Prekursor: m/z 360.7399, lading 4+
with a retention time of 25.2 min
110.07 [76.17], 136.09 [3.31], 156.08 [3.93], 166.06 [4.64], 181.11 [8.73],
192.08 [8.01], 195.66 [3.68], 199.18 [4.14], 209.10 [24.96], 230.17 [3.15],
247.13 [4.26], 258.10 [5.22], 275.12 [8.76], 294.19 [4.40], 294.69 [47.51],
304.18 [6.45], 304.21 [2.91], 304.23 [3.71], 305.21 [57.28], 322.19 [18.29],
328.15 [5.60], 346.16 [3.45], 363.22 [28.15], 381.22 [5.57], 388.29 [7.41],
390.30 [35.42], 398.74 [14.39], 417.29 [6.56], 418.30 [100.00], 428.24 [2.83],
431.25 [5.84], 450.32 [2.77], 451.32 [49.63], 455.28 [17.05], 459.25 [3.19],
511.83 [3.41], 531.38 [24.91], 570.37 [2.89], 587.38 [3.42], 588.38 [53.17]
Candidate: (tmtpro)-LLLAHHK(tmtpro)
Certainty: 99%
Lower-ranked matches: none
Modified residues: a TMTpro tag on the N-terminus and a TMTpro tag on K7 | Explained intensity: 86% | Bonds covered: 6 of 6 | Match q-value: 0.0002 | Protein: Exportin-6 (XPO6, Q96QU8) | Residues: 94-100 | Species: Homo sapiens | Stretches of unproven order: none
Ions assigned: 110.07 (imm(H)), 181.11 (int. AH-CO), 209.10 (int. AH), 247.13 (int. HH-CO), 275.12 (int. HH), 294.69 (y2(2+)), 305.21 (whole tag), 322.19 (int. LAH), 346.16 (int. AHH), 363.22 (y3(2+)), 390.30 (a1), 398.74 (y4(2+)), 418.30 (b1), 451.32 (y1), 455.28 (y5(2+)), 459.25 (int. LAHH), 511.83 (y6(2+)), 531.38 (b2), 570.37 (y2-H2O), 588.38 (y2)

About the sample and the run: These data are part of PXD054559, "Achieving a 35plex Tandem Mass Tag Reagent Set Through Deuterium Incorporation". The sample material stems from Homo sapiens. The sample: material: cells. Protease: trypsin. Peptide fragmentation: HCD.